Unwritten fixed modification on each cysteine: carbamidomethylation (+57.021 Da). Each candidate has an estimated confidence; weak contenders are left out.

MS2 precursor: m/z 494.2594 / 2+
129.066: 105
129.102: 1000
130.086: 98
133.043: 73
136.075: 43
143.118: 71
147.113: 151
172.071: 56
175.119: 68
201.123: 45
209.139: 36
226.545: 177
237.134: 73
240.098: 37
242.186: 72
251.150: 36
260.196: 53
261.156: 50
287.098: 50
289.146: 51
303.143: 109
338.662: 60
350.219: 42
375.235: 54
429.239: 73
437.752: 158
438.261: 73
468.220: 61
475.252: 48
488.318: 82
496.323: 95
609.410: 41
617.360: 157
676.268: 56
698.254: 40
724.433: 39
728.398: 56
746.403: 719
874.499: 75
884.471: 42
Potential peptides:
1. NGDILVDNK, 90%
PTMs: none | Molecular formula: C41H70N12O16 | Calculated monoisotopic mass: 986.5033 Da | Precursor mass error: +1.0 ppm | Share of listed intensity explained: 33% | Backbone bonds with an ion: 5 of 8 | Source protein: FecR family protein (CBS1_06385, A0ABX5QSA4) | Taxon: Fervidobacterium changbaicum | Precursor neutral mass: 986.504 Da | Residues whose order the peaks leave open: N1-G2, V6-D7
Peak identities:
* 129.102 = y1-H2O
* 130.086 = y1-NH3
* 147.113 = y1
* 172.071 = b2
* 261.156 = y2
* 287.098 = b3
* 475.252 = y4

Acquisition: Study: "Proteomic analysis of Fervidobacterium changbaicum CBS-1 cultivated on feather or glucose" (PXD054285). The sample comes from Fervidobacterium changbaicum. Experimental condition: strain: CBS-1; genome: CP026721. Protease for the digest: trypsin. Mass spectrometer: Orbitrap Exploris 480.